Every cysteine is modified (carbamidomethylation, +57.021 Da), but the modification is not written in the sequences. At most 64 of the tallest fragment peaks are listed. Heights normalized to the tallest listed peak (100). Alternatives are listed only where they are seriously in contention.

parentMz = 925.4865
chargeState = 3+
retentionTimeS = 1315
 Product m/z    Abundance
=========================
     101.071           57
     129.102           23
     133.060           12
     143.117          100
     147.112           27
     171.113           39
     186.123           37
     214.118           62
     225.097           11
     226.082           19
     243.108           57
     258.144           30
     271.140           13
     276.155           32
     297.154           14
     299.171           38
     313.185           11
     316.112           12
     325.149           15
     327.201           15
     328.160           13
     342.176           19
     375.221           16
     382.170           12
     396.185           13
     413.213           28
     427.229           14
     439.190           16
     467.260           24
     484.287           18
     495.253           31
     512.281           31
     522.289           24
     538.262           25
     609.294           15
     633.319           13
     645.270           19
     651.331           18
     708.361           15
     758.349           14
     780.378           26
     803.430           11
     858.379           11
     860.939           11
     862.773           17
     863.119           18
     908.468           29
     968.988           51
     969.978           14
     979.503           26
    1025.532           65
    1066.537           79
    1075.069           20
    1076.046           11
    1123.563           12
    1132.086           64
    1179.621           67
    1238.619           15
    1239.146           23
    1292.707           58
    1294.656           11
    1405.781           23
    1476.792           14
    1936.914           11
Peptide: GIQNVNVLSEDEALLLSAKEEFVEK - 0.99
Elemental formula: C122H200N30O43 | Monoisotopic mass: 2773.4386 Da | Error: -0.3 ppm | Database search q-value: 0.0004 | Protein match: Major vault protein beta (mvpB, P54659) | Location: 328-352 | Measured neutral mass: 2773.438 Da
Ions assigned:
- y1, 147.112
- y2, 276.155
- y3, 375.221
- y4, 522.289
- y5, 651.331
- y6, 780.378
- y7, 908.468
- y8, 979.503
- y9, 1066.537
- y10, 1179.621
- y11, 1292.707
- y12, 1405.781
- y14²⁺, 803.430
- y17²⁺, 968.988
- y18²⁺, 1025.532
- y19²⁺, 1075.069
- y20²⁺, 1132.086
- b2, 171.113
- b3, 299.171
- b4, 413.213
- b5, 512.281
- y1-H2O, 129.102
- y2-H2O, 258.144
- y5-H2O, 633.319
- y20-NH3²⁺, 1123.563
- b4-NH3, 396.185
- b5-NH3, 495.253
- b6-NH3, 609.294
- b7-NH3, 708.361
- a2, 143.117
- a5, 484.287
- internal-NV-CO, 186.123
- internal-NV, 214.118
- internal-QN, 243.108
- internal-VNV, 313.185
- internal-DEA, 316.112
- internal-NVL, 327.201
- internal-NVN, 328.160
- internal-QNV, 342.176
- internal-NVNV, 427.229
- imm Q, 101.071

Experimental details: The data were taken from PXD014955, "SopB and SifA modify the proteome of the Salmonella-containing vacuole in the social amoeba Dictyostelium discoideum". The study covers Dictyostelium discoideum and Salmonella enterica subsp. enterica serovar Typhimurium str. 14028S. Sample details: fraction: gel slice 3. Cleaved with trypsin. Mass spectrometer Q Exactive, fragmentation HCD.